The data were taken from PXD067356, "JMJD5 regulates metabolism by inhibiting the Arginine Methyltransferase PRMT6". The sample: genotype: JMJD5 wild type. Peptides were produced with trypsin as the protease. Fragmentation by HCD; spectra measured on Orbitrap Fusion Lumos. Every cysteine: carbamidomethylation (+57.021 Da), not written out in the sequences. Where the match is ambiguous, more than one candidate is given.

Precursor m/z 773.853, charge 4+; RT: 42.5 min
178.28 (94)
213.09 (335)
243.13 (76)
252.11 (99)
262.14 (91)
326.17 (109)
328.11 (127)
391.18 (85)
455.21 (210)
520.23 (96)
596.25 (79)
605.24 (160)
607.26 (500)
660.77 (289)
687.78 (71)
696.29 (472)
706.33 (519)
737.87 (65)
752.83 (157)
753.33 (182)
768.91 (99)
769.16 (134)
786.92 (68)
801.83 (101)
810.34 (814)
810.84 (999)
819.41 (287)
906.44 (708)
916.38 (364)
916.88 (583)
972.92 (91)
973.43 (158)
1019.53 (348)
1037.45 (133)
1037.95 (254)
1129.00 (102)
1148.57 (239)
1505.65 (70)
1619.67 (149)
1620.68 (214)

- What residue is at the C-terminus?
  K, that is, lysine.

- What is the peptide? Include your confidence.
  NHSEHPLCSEEALDPDIELSLVSEEDK
Match probability: 0.99
Other contenders: none close

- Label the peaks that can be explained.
  internal-DP (213.09); internal-IE (243.13); b2 (252.11); y2 (262.14); internal-LDP (326.17); internal-DPD (328.11); y3 (391.18); internal-PDIE (455.21); y4 (520.23); b10(2+) (596.25); b5 (605.24); y5 (607.26); b11(2+) (660.77); b12-NH3(2+) (687.78); b12(2+) (696.29); y6 (706.33); b13(2+) (752.83); b13(2+) iso1 (753.33); b14-NH3(2+) (801.83); b14(2+) (810.34); b14(2+) iso1 (810.84); y7 (819.41); y8 (906.44); b16(2+) (916.38); b16(2+) iso1 (916.88); b17(2+) (972.92); b17(2+) iso1 (973.43); y9 (1019.53); b18(2+) (1037.45); b18(2+) iso1 (1037.95); b20-NH3(2+) (1129.00); y10 (1148.57); b14 (1619.67); b14 iso1 (1620.68)

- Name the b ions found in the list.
  b2, b5, b10, b11, b12, b13, b14, b16, b17 and b18.